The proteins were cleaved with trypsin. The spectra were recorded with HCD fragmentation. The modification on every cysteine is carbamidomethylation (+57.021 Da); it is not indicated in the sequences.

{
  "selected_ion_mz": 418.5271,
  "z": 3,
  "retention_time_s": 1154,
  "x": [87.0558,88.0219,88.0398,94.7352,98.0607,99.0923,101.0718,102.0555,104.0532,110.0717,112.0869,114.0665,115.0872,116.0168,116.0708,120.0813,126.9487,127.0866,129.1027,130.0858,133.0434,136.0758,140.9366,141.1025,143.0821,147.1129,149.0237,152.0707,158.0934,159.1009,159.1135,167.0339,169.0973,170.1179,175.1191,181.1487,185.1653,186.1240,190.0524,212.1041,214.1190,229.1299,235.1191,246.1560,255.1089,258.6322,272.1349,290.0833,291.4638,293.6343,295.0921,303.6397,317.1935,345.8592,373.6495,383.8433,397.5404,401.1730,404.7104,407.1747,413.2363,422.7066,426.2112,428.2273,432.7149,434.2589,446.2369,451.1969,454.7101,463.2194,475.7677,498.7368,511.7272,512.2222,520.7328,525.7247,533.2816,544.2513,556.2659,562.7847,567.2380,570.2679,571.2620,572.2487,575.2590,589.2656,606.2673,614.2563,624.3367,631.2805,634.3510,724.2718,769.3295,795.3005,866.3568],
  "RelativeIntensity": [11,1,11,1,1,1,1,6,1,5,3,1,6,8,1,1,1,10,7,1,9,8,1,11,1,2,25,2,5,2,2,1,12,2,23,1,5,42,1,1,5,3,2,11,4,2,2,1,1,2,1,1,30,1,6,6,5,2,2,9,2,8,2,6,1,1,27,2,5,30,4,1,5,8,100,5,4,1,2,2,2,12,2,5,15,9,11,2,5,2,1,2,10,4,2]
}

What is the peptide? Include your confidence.
#1 NVDRYCEAAR (prob. 99%)

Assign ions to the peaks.
a1 at 87.0558, imm(D) at 88.0398, imm(E) at 102.0555, imm(R-NH3) at 112.0869, int AA-CO at 115.0872, imm(C(cam)) at 133.0434, imm(Y) at 136.0758, int AA at 143.0821, y1-NH3 at 158.0934, y3^2 at 159.1009, y1 at 175.1191, a2 at 186.1240, b2 at 214.1190, y2-NH3 at 229.1299, y2 at 246.1560, int DR at 272.1349, int CE at 290.0833, y5^2 at 303.6397, y3 at 317.1935, y4-H2O at 428.2273, y4 at 446.2369, y7-NH3^2 at 454.7101, y7^2 at 463.2194, y8-H2O^2 at 511.7272, y8-NH3^2 at 512.2222, y8^2 at 520.7328, y9^2 at 570.2679, y5 at 606.2673, b5-NH3 at 631.2805, y6 at 769.3295

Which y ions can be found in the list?
y1, y2, y3, y4, y5, y6, y7, y8 and y9.

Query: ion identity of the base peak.
What appears at m/z 520.7328 is y8^2, namely the last 8 residues (DRYCEAAR), charge 2+.